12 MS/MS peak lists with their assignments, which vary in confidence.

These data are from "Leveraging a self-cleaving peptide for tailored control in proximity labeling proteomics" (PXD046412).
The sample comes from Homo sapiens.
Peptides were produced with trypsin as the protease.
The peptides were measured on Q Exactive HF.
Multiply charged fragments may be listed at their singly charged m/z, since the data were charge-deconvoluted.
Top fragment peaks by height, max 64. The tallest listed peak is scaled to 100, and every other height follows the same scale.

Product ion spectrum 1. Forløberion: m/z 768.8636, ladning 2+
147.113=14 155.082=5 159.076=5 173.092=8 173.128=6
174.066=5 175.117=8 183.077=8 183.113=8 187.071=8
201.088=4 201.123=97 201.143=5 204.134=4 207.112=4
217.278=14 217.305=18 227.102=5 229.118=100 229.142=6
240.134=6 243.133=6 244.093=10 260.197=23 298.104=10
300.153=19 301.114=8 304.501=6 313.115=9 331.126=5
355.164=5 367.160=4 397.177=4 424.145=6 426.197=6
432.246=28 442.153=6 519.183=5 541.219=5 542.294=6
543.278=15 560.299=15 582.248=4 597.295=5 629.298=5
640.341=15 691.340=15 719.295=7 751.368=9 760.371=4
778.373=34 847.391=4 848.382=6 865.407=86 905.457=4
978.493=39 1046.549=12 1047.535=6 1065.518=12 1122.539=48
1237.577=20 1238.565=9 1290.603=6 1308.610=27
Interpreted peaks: 147.113 y1 | 159.076 AD-CO internal | 173.092 EA-CO internal | 183.077 EA-H2O internal | 187.071 AD internal | 201.088 EA internal | 201.123 a2 | 229.118 b2 | 244.093 ADG internal | 260.197 y2 | 300.153 b3 | 301.114 QGD internal | 331.126 ADGS internal | 397.177 b4-H2O | 432.246 y4 | 541.219 b6-H2O | 542.294 y5-H2O | 543.278 y5-NH3 | 560.299 y5 | 691.340 y6 | 760.371 y7-H2O | 778.373 y7 | 847.391 y8-H2O | 848.382 y8-NH3 | 865.407 y8 | 978.493 y9 | 1065.518 y10 | 1122.539 y11 | 1237.577 y12 | 1290.603 y13-H2O | 1308.610 y13
Sequence: VEADGSLSSMQGDLK (firm)
Modified residues: none
Chemical formula: C62H105N17O26S
Precursor mass error: -0.7 ppm
Intensity explained: 75%
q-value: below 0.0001
Stretches of unproven order: V1-E2, G12-D13

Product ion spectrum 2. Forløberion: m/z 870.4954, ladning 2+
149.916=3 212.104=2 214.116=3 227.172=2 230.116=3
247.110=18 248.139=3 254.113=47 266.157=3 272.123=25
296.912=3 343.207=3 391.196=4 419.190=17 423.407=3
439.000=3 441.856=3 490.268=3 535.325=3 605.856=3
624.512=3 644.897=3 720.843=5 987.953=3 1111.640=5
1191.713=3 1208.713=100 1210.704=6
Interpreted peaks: 212.104 PN internal | 227.172 LL internal | 254.113 b2-H2O | 272.123 b2 | 343.207 y3 | 391.196 a3 | 419.190 b3 | 490.268 y4 | 1111.640 y10 | 1208.713 y11
Sequence: [Acetyl]-TQFLPPNLLALFAPR (good)
Modified residues: acetylation on the N-terminus
Chemical formula: C84H130N20O20
Precursor mass error: -0.4 ppm
Intensity explained: 74%
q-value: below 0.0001
Stretches of unproven order: T1-Q2, P6-L11, A13-R15

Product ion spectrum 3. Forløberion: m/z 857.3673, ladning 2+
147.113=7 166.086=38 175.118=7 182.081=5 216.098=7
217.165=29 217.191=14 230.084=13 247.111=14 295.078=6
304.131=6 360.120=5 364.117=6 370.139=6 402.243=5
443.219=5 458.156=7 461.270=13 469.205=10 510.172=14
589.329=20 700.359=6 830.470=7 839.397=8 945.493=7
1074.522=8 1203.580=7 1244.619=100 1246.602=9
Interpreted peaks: 147.113 y1 | 216.098 GAS internal | 364.117 b3 | 461.270 y4 | 589.329 y6 | 700.359 y7-NH3 | 830.470 y8 | 945.493 y9 | 1203.580 y11
Sequence: SEM[Oxidation]M[Oxidation]EEDLQGASQVK (firm)
Modified residues: oxidation on M3 and oxidation on M4
Chemical formula: C67H112N18O30S2
Precursor mass error: -1.9 ppm
Intensity explained: 20%
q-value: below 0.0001
Stretches of unproven order: S1-M3, L8-Q9, G10-A11, S12-V14

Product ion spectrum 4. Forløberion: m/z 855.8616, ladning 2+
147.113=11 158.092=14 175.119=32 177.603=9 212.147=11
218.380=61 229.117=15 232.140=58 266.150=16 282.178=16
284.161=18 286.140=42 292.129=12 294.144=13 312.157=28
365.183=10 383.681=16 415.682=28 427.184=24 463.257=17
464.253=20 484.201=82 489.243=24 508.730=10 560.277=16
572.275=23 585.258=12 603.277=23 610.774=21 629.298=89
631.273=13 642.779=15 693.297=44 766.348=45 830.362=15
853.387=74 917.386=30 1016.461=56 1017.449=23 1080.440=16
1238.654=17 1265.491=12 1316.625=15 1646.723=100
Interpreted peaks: 158.092 y1-NH3 | 175.119 y1 | 232.140 y2 | 284.161 a3 | 286.140 LDG internal | 294.144 b3-H2O | 312.157 b3 | 383.681 y8-CH4SO++ | 415.682 y8++ | 427.184 b4 | 484.201 b5 | 489.243 y5 | 572.275 y6-CH4SO | 603.277 a6 | 610.774 y12-CH4SO++ | 629.298 y7-CH4SO | 631.273 b6 | 642.779 y12++ | 693.297 y7 | 830.362 y8 | 853.387 y9-CH4SO | 917.386 y9 | 1016.461 y10-CH4SO | 1080.440 y10
Sequence: [Gln->pyro-Glu]-QSLDGFYSHGM[Oxidation]GAEGR (firm)
Modified residues: cyclisation to pyroglutamate on the N-terminus and oxidation on M11
Chemical formula: C72H103N21O26S
Precursor mass error: -1.0 ppm
Intensity explained: 64%
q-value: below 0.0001
Stretches of unproven order: Q1-L3, G10-M11, G12-E14

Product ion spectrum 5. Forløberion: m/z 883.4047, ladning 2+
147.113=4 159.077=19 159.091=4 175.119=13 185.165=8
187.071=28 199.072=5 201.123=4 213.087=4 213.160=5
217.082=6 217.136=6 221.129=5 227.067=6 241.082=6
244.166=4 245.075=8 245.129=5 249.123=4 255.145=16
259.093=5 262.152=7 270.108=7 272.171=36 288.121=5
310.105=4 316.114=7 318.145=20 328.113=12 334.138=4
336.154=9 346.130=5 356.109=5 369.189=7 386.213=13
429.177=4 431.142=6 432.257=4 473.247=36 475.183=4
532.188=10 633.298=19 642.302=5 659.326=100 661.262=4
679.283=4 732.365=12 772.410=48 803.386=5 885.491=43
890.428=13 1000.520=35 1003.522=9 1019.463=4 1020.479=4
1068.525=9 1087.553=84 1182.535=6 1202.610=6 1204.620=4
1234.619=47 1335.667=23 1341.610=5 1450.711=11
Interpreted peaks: 159.077 a2 | 159.091 Imm-W | 175.119 y1 | 187.071 b2 | 199.072 DT-H2O internal | 217.082 DT internal | 221.129 TF-CO internal | 227.067 ED-H2O internal | 241.082 EE-H2O internal | 245.075 ED internal | 249.123 TF internal | 255.145 y2-NH3 | 259.093 EE internal | 272.171 y2 | 288.121 a3 | 316.114 b3 | 318.145 TFS-H2O internal | 336.154 TFS internal | 369.189 y3-NH3 | 386.213 y3 | 431.142 b4 | 473.247 y4 | 532.188 b5 | 642.302 y5-NH3 | 659.326 y5 | 772.410 y6 | 885.491 y7 | 1000.520 y8 | 1087.553 y9 | 1234.619 y10 | 1335.667 y11
Sequence: GEEDTFSDLIWSNPR (firm)
Modified residues: none
Chemical formula: C77H112N20O28
Precursor mass error: -0.4 ppm
Intensity explained: 76%
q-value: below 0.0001
Stretches of unproven order: G1-E2

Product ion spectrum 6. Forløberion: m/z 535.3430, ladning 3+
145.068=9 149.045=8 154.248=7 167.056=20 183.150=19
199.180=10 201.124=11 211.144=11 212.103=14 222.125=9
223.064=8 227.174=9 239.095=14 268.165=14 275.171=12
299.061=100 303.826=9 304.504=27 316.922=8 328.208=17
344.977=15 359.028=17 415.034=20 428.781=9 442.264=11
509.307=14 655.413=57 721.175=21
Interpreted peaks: 199.180 a2 | 227.174 b2 | 268.165 LPG internal | 275.171 y2 | 328.208 y6++ | 442.264 b4 | 509.307 PGLLQ internal | 655.413 y6
Sequence: LLSQLLAPLPGLLQK (good)
Modified residues: none
Chemical formula: C76H134N18O19
Precursor mass error: -0.1 ppm
Intensity explained: 29%
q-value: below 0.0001
Stretches of unproven order: S3-Q4, L5-L9, P10-L13, Q14-K15

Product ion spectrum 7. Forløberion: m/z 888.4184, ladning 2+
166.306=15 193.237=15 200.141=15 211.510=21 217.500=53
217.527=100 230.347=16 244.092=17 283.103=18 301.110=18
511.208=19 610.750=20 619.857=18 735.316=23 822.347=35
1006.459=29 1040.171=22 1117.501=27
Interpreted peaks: 511.208 b5-H2O | 735.316 y6 | 822.347 y7 | 1006.459 y9 | 1117.501 y10-NH3
Sequence: EVNEGIQALSNSEEEK (tentative)

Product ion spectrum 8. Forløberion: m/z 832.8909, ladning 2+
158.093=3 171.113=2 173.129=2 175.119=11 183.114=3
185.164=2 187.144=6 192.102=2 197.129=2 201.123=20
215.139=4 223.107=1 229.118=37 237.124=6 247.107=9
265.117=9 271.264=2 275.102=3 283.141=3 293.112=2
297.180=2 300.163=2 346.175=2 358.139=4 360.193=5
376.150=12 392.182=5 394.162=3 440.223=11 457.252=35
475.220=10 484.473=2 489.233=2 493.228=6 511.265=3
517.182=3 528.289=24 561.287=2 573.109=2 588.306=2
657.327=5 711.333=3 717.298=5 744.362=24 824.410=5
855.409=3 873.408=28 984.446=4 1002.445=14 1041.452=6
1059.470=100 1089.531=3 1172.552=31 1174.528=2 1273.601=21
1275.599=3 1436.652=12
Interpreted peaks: 158.093 y1-NH3 | 171.113 LG internal | 175.119 y1 | 187.144 TL-CO internal | 197.129 TL-H2O internal | 201.123 a2 | 215.139 TL internal | 229.118 b2 | 237.124 YT-CO internal | 247.107 YT-H2O internal | 265.117 YT internal | 275.102 EY-H2O internal | 283.141 PGQ internal | 293.112 EY internal | 376.150 EYT-H2O internal | 392.182 b3 | 394.162 EYT internal | 440.223 y4-NH3 | 457.252 y4 | 475.220 b4-H2O | 493.228 b4 | 511.265 y5-NH3 | 528.289 y5 | 588.306 b5-H2O | 657.327 y6 | 744.362 y7 | 873.408 y8 | 984.446 y9-H2O | 1002.445 y9 | 1041.452 y10-H2O | 1059.470 y10 | 1172.552 y11 | 1273.601 y12 | 1436.652 y13
Sequence: VEYTLGEESEAPGQR (firm)
Modified residues: none
Chemical formula: C70H109N19O28
Precursor mass error: -1.0 ppm
Intensity explained: 88%
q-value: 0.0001
Stretches of unproven order: V1-E2, P12-Q14

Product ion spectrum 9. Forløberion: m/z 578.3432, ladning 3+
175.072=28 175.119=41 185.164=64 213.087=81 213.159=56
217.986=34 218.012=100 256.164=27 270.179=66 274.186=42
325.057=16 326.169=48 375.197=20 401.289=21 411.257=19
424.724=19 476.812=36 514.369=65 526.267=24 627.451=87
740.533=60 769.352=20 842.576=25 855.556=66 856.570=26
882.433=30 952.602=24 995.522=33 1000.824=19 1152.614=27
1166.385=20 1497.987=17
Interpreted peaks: 175.119 y1 | 185.164 a2 | 213.159 b2 | 256.164 VVG internal | 270.179 b3 | 274.186 y2 | 526.267 y4 | 769.352 y6 | 882.433 y7 | 995.522 y8
Sequence: VLGIVVGVLLQDHDVR isolated at M+1 (good)
Modified residues: none
Chemical formula: C78H134N22O22
Intensity explained: 32%
Stretches of unproven order: V1-L2, I4-V8, Q11-D12, H13-D14

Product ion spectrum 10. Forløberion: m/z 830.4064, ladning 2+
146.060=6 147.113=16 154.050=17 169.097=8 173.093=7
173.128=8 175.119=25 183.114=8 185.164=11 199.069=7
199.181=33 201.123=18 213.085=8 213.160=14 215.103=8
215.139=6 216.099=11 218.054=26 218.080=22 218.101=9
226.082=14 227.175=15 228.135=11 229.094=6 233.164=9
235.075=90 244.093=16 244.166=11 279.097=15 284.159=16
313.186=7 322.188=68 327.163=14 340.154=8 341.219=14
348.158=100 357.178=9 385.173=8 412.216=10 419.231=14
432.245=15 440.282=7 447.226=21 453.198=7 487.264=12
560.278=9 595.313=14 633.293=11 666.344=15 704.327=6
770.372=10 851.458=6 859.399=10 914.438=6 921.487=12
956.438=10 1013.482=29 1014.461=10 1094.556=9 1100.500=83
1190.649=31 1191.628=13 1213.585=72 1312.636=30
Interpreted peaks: 173.128 IS-CO internal | 175.119 y1 | 183.114 IS-H2O internal | 185.164 LV-CO internal | 201.123 IS internal | 213.160 LV internal | 226.082 GGE-H2O internal | 235.075 b2 | 244.093 GGE internal | 284.159 b3-CH4SO | 322.188 y2 | 348.158 b3 | 419.231 a4 | 447.226 b4 | 956.438 y8 | 1100.500 y10 | 1213.585 y11
Sequence: SM[Oxidation]LVISGGEGYIDFR (firm)
Modified residues: oxidation on M2
Chemical formula: C73H114N18O24S
Precursor mass error: +0.5 ppm
Intensity explained: 50%
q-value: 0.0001
Stretches of unproven order: S1-M2, S6-G7, G8-D13

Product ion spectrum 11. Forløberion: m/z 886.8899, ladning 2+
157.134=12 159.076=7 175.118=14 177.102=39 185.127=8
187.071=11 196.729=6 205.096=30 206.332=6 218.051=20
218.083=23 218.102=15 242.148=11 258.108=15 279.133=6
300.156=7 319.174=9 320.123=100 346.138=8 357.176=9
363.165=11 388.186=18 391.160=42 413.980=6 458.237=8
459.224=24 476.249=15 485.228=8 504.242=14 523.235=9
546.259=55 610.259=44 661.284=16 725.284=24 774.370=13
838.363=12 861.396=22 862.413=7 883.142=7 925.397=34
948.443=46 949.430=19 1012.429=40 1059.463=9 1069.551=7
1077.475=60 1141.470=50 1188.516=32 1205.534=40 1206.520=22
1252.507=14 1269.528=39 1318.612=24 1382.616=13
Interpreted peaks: 157.134 AL-CO internal | 159.076 DA-CO internal | 175.118 y1 | 177.102 a2 | 185.127 AL internal | 187.071 DA internal | 205.096 b2 | 242.148 LQ internal | 258.108 QE internal | 300.156 DAL internal | 319.174 y3 | 320.123 b3 | 363.165 a4 | 391.160 b4 | 476.249 a5 | 504.242 b5 | 523.235 y5 | 546.259 y6-CH4SO | 610.259 y6 | 661.284 y7-CH4SO | 725.284 y7 | 774.370 y8-CH4SO | 838.363 y8 | 861.396 y9-CH4SO | 925.397 y9 | 1012.429 y10 | 1077.475 y11-CH4SO | 1141.470 y11 | 1205.534 y12-CH4SO | 1252.507 y12-NH3 | 1269.528 y12 | 1318.612 y13-CH4SO | 1382.616 y13
Sequence: GFDALQESSLDSGM[Oxidation]SGR (firm)
Modified residues: oxidation on M14
Chemical formula: C71H113N21O30S
Precursor mass error: -1.7 ppm
Intensity explained: 74%
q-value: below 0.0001
Stretches of unproven order: G1-F2, G13-M14, S15-G16

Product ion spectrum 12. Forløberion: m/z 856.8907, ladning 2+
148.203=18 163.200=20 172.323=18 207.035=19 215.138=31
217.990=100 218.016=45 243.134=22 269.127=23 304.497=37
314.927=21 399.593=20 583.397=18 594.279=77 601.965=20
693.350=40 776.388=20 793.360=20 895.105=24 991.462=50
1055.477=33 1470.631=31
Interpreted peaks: 215.138 a2 | 243.134 b2 | 594.279 y6 | 693.350 y7 | 776.388 y8-CH4SO | 1055.477 y10 | 1470.631 y14
Sequence: IEGTQESQM[Oxidation]VGSSSTR (good)
Modified residues: oxidation on M9
Chemical formula: C66H113N21O30S
Precursor mass error: -0.8 ppm
Intensity explained: 36%
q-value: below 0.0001
Stretches of unproven order: I1-E2, G3-E6, S7-M9, G11-R16